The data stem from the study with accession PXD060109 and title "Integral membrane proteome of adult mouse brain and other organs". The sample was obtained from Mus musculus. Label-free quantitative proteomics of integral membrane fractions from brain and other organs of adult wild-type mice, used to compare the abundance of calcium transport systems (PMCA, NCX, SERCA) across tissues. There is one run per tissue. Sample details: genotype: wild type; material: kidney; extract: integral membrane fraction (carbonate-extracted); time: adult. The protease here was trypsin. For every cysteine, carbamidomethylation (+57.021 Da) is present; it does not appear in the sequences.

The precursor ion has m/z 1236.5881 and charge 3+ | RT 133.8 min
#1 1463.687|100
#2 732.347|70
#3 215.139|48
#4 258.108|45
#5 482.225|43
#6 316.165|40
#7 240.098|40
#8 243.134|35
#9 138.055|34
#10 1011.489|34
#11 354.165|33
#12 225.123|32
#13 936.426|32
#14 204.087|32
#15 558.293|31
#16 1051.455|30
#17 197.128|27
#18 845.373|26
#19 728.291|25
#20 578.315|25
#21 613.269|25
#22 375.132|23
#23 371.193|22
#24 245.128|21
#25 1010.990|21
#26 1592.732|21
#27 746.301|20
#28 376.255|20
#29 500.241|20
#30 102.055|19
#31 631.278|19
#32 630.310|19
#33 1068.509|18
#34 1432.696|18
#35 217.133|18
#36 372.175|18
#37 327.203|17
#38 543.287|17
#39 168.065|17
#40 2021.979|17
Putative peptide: ELEQMDVSSEVNIVNPFALEPTTLDNEDSDTKK
Chance of being right: 90%
Formula: C157H251N39O62S
Calculated monoisotopic mass: 3706.7407 Da
Precursor mass error: +0.5 ppm
Explained intensity: 83%
Backbone bonds with an ion: 13 of 32
Protein: Excitatory amino acid transporter 3 (Slc1a1, P51906)
Residues: 468-500
Species: Mus musculus
Fragment ions:
* 102.055 = a1
* 215.139 = a2
* 217.133 = int(PF-CO)
* 225.123 = b2-H2O
* 240.098 = int(EQ-H2O)
* 243.134 = b2
* 245.128 = int(PF)
* 258.108 = int(EQ)
* 316.165 = int(PFA)
* 327.203 = int(VNI)
* 354.165 = b3-H2O
* 371.193 = int(LEQ)
* 372.175 = b3
* 375.132 = int(QMD)
* 376.255 = y3
* 482.225 = b4-H2O
* 500.241 = b4
* 558.293 = int(PFALE)
* 578.315 = y5
* 613.269 = b5-H2O
* 631.278 = b5
* 728.291 = b6-H2O
* 732.347 = y13^2+
* 746.301 = b6
* 845.373 = b7
* 936.426 = y8
* 1010.990 = y18^2+
* 1011.489 = y18^2+ M+1
* 1051.455 = y9
* 1463.687 = y13
* 1592.732 = y14